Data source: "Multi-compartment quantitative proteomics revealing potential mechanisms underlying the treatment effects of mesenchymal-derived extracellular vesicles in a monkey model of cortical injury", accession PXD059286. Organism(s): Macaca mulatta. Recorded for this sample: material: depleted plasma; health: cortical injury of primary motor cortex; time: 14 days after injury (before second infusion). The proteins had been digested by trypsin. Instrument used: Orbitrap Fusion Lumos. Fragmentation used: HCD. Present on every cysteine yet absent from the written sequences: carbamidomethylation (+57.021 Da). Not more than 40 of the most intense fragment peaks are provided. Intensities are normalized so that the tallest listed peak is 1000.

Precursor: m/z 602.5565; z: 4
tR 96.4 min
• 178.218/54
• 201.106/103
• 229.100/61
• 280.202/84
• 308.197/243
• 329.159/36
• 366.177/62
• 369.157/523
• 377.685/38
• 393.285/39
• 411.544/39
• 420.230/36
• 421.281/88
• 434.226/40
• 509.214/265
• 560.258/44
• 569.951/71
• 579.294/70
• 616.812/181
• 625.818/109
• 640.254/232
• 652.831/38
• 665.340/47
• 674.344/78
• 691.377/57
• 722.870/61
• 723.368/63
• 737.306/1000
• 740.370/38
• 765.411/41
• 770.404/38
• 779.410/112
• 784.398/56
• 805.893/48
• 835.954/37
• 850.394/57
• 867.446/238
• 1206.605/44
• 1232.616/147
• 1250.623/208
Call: DHLHGPPLPQGTPPLLPMSCSR, 99%
PTMs: only the fixed ones; Precursor mass error: +1.3 ppm; Intensity explained: 87%; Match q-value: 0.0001; Residues whose order the peaks leave open: D1-L3, H4-G5, P9-T12, S19-R22
Fragment matches: 509.214 [y4], 640.254 [y5], 737.306 [y6], 369.157 [y6++], 850.394 [y7], 579.294 [y10++], 366.177 [b3], 560.258 [b5], 329.159 [b6++], 377.685 [b7++], 867.446 [b8], 434.226 [b8++], 1250.623 [b12], 625.818 [b12++], 674.344 [b13++], 722.870 [b14++], 779.410 [b15++], 835.954 [b16++], 1232.616 [b12-H2O], 616.812 [b12-H2O++], 665.340 [b13-H2O++], 770.404 [b15-H2O++], 201.106 [internal PM-CO], 229.100 [internal PM], 308.197 [internal PPL], 421.281 [internal PPLL], 723.368 [b14++ isotope]